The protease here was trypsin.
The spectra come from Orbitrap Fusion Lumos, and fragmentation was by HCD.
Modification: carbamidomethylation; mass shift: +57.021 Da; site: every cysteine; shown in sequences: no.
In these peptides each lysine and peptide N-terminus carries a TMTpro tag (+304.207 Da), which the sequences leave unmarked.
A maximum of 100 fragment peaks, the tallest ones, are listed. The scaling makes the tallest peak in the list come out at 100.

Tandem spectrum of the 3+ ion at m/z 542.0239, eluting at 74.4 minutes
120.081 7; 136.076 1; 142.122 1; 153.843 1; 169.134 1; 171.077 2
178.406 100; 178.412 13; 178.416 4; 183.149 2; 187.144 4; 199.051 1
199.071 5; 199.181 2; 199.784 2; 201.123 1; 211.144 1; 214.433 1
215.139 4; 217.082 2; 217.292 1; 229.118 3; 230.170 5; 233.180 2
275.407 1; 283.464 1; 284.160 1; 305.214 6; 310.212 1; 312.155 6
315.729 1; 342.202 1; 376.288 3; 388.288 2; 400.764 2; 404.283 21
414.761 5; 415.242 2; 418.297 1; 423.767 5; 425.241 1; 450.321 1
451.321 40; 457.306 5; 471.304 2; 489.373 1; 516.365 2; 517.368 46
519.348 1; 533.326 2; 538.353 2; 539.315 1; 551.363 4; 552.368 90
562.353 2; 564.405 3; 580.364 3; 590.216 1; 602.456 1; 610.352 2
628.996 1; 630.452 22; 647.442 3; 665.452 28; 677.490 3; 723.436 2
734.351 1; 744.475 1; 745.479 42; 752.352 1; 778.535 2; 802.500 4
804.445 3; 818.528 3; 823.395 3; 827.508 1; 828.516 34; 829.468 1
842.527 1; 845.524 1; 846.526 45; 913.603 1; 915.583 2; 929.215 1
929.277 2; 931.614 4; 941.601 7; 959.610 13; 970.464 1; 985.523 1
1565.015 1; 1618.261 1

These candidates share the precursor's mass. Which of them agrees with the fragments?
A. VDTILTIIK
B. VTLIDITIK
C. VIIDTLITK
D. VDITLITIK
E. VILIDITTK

Choose C, VIIDTLITK. Count of matched b and y ions: 6 for A, 7 for B, 10 for C, 7 for D and 5 for E.

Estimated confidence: very high, 99%
Assignments: 552.368: y2; 517.368: b2; 846.526: b5; 745.479: b4; 451.321: y1; 828.516: b5-H2O; 665.452: y3; 630.452: b3; 404.283: b1; 959.610: b6; 941.601: b6-H2O; 305.214: tag ion; 199.071: int(DT-H2O); 187.144: int(TL-CO); 215.139: int(TL); 931.614: a6; 647.442: y3-H2O; 818.528: a5; 229.118: int(ID); 376.288: a1; 778.535: y4; 217.082: int(DT); 342.202: int(IID); 602.456: a3; 489.373: a2; 201.123: int(ID-CO)